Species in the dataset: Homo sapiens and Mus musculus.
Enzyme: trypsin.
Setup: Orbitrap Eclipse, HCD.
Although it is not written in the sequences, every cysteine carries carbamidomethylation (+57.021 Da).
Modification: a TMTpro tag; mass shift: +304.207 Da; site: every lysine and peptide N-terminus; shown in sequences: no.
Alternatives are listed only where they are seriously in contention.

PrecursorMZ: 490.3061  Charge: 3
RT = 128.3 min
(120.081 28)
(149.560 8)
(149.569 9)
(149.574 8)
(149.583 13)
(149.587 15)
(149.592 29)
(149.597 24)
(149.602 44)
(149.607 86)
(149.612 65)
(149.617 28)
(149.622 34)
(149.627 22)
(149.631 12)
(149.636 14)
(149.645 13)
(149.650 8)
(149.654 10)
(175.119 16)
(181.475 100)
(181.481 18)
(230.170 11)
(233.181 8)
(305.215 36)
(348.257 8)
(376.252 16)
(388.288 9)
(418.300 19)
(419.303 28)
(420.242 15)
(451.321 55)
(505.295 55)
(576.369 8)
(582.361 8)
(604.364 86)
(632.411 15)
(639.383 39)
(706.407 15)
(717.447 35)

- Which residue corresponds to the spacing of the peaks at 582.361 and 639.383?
  Observed difference: 57.022. Matching residue: glycine (G). Residue mass: 57.021.

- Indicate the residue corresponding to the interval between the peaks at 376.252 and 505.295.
  The interval measures 129.043 and matches glutamate (E), residue mass 129.043.

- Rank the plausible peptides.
  #1 AEVLLGMK [confident]

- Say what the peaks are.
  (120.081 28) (?)
(149.560 8) (?)
(149.569 9) (?)
(149.574 8) (?)
(149.583 13) (?)
(149.587 15) (?)
(149.592 29) (?)
(149.597 24) (?)
(149.602 44) (?)
(149.607 86) (?)
(149.612 65) (?)
(149.617 28) (?)
(149.622 34) (?)
(149.627 22) (?)
(149.631 12) (?)
(149.636 14) (?)
(149.645 13) (?)
(149.650 8) (?)
(149.654 10) (?)
(175.119 16) (?)
(181.475 100) (?)
(181.481 18) (?)
(230.170 11) (?)
(233.181 8) (?)
(305.215 36) (intact tag)
(348.257 8) (a1)
(376.252 16) (b1)
(388.288 9) (?)
(418.300 19) (?)
(419.303 28) (?)
(420.242 15) (?)
(451.321 55) (y1)
(505.295 55) (b2)
(576.369 8) (a3)
(582.361 8) (y2)
(604.364 86) (b3)
(632.411 15) (?)
(639.383 39) (y3)
(706.407 15) (?)
(717.447 35) (b4)

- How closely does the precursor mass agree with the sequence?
  From the calculated m/z, 490.3066, an error of -1.1 ppm follows.